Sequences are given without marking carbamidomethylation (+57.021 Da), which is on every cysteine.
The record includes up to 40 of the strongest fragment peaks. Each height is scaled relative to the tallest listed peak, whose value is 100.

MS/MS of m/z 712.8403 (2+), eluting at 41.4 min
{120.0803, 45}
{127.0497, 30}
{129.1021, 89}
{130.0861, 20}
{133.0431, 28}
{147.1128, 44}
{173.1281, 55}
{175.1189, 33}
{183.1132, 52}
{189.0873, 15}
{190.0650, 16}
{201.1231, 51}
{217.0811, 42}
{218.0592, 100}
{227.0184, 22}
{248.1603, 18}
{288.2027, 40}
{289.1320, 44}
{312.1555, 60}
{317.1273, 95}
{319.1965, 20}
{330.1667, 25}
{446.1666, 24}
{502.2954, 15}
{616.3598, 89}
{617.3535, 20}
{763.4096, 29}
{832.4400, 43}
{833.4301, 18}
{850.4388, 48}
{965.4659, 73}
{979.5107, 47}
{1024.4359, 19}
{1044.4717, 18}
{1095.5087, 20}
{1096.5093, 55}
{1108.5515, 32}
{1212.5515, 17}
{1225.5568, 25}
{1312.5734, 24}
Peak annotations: 218.0592 is b2, 317.1273 is b3, 129.1021 is y1-H2O, 616.3598 is y6, 173.1281 is internal SL-CO, 183.1132 is internal SL-H2O, 201.1231 is internal SL, 979.5107 is y9, 120.0803 is F immonium, 147.1128 is y1, 289.1320 is a3, 832.4400 is y8, 217.0811 is internal SE, 1108.5515 is y10, 133.0431 is a1, 446.1666 is b4, 130.0861 is y1-NH3, 319.1965 is y3, 248.1603 is y2, 190.0650 is a2, 189.0873 is internal SE-CO
Candidate: CGVEFSEPSLATK
Posterior probability: 0.99
Theoretical neutral mass: 1423.6653 Da
Precursor error: +0.5 ppm
Bonds covered: 8 of 12
Protein match: Mitotic deacetylase-associated SANT domain protein (MIDEAS, Q6PJG2)
Precursor neutral mass: 1423.666 Da
Order not shown by the fragments: C1-G2, S6-E7, P8-L10

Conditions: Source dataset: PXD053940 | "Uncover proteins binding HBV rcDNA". The sample comes from Homo sapiens. Biotinylated HBV rcDNA on streptavidin magnetic beads incubated 5 min with HepG2-NTCP-K7 extract; washed, proteins eluted in 8 M urea, digested; LC-MS/MS on Orbitrap Exploris 480. The digestion used trypsin. Instrument and fragmentation method: Orbitrap Exploris 480, HCD.